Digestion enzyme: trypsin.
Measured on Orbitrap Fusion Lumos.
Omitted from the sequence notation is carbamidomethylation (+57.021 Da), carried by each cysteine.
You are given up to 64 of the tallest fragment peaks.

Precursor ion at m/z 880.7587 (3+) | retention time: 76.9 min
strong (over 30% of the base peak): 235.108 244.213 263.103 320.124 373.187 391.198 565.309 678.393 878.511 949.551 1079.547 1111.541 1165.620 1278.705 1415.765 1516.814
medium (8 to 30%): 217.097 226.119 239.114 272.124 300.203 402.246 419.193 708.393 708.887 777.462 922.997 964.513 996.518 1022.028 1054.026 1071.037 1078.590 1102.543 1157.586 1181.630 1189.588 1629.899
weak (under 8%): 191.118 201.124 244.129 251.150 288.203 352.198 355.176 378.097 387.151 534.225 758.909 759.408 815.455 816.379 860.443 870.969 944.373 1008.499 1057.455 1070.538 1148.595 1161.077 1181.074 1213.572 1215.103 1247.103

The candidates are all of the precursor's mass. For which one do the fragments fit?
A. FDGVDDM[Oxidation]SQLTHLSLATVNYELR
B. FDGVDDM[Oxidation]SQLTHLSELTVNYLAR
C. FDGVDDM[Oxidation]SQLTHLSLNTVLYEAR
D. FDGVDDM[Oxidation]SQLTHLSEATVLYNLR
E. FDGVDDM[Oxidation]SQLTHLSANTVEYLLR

(D)
Ion matches (b and y): 21 for A, 21 for B, 20 for C, 27 for D and 21 for E.

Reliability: confident, 99%
Marked peaks: int(LS) (201.124), a2 (235.108), int(TH) (239.114), int(HL) (251.150), b2 (263.103), int(DGV) (272.124), y2 (288.203), b3 (320.124), int(LTH) (352.198), int(DDM[Oxidation]) (378.097), int(DGVD) (387.151), a4 (391.198), y3 (402.246), b4 (419.193), b5 (534.225), y4 (565.309), y5 (678.393), y12(2+) (708.393), y13(2+) (758.909), y13(2+) isotope (759.408), y6 (777.462), y14(2+) (815.455), y15-NH3(2+) (870.969), y7 (878.511), y16(2+) (922.997), y8 (949.551), y17-CH4SO(2+) (964.513), y17(2+) (996.518), y18-CH4SO(2+) (1022.028), y18(2+) (1054.026), y9 (1078.590), y19-CH4SO(2+) (1079.547), y19-H2O(2+) (1102.543), y19(2+) (1111.541), y10-NH3 (1148.595), y21-CH4SO(2+) (1157.586), y20(2+) (1161.077), y10 (1165.620), y21-NH3(2+) (1181.074), y21(2+) (1189.588), y22-CH4SO(2+) (1215.103), y22(2+) (1247.103), y11 (1278.705), y12 (1415.765), y13 (1516.814), y14 (1629.899)